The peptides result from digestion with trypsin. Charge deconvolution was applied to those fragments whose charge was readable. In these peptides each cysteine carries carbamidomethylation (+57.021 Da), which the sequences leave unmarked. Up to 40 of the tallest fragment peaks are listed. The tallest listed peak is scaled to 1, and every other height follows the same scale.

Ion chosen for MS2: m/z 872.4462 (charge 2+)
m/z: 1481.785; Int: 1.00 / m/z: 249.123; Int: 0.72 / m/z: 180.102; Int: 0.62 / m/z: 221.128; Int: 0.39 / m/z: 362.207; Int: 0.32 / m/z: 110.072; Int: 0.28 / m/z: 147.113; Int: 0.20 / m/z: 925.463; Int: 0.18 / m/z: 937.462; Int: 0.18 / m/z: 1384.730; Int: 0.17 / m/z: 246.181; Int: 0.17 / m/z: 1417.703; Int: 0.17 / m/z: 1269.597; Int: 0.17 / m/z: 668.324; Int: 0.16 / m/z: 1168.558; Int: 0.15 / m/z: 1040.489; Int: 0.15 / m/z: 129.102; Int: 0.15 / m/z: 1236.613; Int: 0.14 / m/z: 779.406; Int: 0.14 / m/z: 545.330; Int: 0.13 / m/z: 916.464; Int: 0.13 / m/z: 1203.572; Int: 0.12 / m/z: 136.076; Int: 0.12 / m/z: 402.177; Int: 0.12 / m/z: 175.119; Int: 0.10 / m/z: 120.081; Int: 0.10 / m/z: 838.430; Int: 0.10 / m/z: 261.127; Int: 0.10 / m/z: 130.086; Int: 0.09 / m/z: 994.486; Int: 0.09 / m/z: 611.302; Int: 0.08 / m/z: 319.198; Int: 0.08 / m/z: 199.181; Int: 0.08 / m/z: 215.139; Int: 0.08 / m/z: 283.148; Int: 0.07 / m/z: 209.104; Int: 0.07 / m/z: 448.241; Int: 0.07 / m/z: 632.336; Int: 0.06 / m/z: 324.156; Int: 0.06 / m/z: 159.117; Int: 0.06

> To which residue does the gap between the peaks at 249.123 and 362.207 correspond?
The step is 113.084; leucine or isoleucine (L/I) has residue mass 113.084 and matches it.

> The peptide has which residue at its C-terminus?
K (lysine).

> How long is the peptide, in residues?
It contains 17 residues.

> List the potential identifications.
TFLITGAN(+0.98)SGIGYETAK
Match probability: 99%

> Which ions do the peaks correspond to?
y1 at 147.11, y3 at 319.20, y4 at 448.24, y5 at 611.30, y6 at 668.32, y8 at 838.43, y9 at 925.46, y10 at 1040.49, y12 at 1168.56, y13 at 1269.60, b2 at 249.12, b3 at 362.21, y1-H2O at 129.10, y1-NH3 at 130.09, a2 at 221.13, internal IT at 215.14, Imm-F at 120.08, Imm-Y at 136.08

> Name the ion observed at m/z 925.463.
m/z 925.463, ion y9, the last 9 residues (SGIGYETAK), charge 1+.